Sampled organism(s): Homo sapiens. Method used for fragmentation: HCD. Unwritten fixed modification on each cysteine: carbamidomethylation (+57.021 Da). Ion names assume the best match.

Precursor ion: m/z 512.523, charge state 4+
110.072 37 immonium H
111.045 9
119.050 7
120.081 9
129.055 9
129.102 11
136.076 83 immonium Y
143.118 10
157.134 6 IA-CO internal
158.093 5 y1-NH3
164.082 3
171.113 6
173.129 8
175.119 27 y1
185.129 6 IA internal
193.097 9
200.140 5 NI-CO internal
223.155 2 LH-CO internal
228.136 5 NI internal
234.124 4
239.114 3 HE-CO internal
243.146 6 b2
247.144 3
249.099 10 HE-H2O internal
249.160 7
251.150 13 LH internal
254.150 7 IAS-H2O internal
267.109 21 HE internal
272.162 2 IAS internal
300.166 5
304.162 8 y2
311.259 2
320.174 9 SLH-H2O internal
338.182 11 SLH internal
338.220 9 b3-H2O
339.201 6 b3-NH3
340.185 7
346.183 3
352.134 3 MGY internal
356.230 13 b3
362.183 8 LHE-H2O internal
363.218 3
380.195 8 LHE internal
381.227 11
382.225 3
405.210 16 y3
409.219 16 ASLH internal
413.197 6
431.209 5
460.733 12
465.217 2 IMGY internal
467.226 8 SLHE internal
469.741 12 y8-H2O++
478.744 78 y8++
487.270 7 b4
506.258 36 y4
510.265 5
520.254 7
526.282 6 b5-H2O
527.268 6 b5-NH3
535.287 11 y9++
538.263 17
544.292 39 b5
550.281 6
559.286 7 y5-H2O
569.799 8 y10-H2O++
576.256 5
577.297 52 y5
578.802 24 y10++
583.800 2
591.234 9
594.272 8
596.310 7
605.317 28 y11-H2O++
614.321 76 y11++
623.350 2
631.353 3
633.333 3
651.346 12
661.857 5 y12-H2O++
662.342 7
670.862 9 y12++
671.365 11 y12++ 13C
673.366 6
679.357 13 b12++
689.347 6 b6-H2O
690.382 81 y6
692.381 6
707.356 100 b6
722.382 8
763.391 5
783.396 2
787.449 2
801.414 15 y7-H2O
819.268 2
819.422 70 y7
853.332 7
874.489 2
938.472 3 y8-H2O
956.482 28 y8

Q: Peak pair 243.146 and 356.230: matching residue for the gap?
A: The gap amounts to 113.084; the matching residue is leucine or isoleucine (L/I) at residue mass 113.084.

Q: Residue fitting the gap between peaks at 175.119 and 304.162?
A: The spacing of 129.043 matches glutamate (E), whose residue mass is 129.043.

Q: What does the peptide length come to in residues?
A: The peptide has 18 residues.

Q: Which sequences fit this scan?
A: KNIMGYIASLHELATTER (prob. 99%)

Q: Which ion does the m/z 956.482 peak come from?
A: The signal at m/z 956.482 corresponds to y8, namely the last 8 residues (HELATTER), charge 1+.

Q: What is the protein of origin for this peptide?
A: Alsin (ALS2, Q96Q42), residues 686 to 703.